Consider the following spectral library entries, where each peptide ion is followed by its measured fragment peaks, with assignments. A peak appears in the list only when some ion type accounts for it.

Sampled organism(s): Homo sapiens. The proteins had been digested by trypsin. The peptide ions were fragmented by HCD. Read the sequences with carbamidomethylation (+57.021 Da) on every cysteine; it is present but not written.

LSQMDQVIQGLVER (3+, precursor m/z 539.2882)
814.482 | 34 <y7>
802.377 | 14 <b7>
785.355 | 4 <b7-NH3>
703.306 | 15 <b6>
701.396 | 91 <y6>
684.371 | 34 <y6-NH3>
683.388 | 15 <y6-H2O>
575.254 | 5 <b5>
573.338 | 100 <y5>
516.314 | 12 <y4>
403.233 | 18 <y3>
375.134 | 20 <QMD internal>
342.196 | 14 <y6-H2O 2+>
329.184 | 4 <b3>
311.172 | 4 <b3-H2O>
304.163 | 17 <y2>
299.172 | 9 <IQG internal>
287.136 | 4 <y2-NH3>
244.094 | 11 <DQ internal>
242.151 | 8 <IQ internal>
216.099 | 8 <SQ internal>
201.124 | 10 <b2>
183.114 | 5 <b2-H2O>
175.120 | 37 <y1>
158.093 | 9 <y1-NH3>
101.072 | 31 <imm. Q>
Certainty: confident

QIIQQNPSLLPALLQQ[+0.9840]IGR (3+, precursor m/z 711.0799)
1109.662 | 7 <y10>
996.585 | 100 <y9>
899.532 | 14 <y8>
891.464 | 9 <b8-H2O>
828.488 | 15 <y7>
725.397 | 12 <b6>
715.413 | 24 <y6>
708.373 | 7 <b6-NH3>
707.380 | 8 <b6-H2O>
611.354 | 7 <b5>
498.794 | 9 <y9 2+>
474.267 | 9 <y4>
395.264 | 8 <LLPA internal>
345.224 | 9 <y3>
282.181 | 19 <LPA internal>
242.150 | 16 <b2>
232.140 | 9 <y2>
201.123 | 7 <SL internal>
175.119 | 13 <y1>
169.098 | 24 <PA internal>
141.102 | 16 <PA-CO internal>
Certainty: probable

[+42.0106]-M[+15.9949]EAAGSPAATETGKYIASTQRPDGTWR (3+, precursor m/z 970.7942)
1352.660 | 10 <y26-NH3 2+>
1296.644 | 10 <y25 2+>
1261.124 | 32 <y24 2+>
1225.606 | 46 <y23 2+>
1197.594 | 22 <y22 2+ isotope>
1197.101 | 11 <y22 2+>
1153.579 | 100 <y21 2+>
1144.572 | 9 <y21-H2O 2+>
1105.054 | 9 <y20 2+>
1069.536 | 19 <y19 2+>
1061.022 | 6 <y19-NH3 2+>
1034.519 | 27 <y18 2+ isotope>
1034.017 | 18 <y18 2+>
983.493 | 14 <y17 2+>
918.973 | 17 <y16 2+>
868.952 | 9 <y15 2+ isotope>
868.447 | 7 <y15 2+>
731.347 | 7 <y6>
519.268 | 53 <y4>
518.191 | 14 <b5>
461.170 | 23 <b4>
390.133 | 66 <b3>
326.134 | 11 <b3-CH4SO>
319.096 | 64 <b2>
272.124 | 7 <EAA internal>
255.098 | 14 <b2-CH4SO>
190.053 | 73 <b1>
175.119 | 14 <y1>
Certainty: confident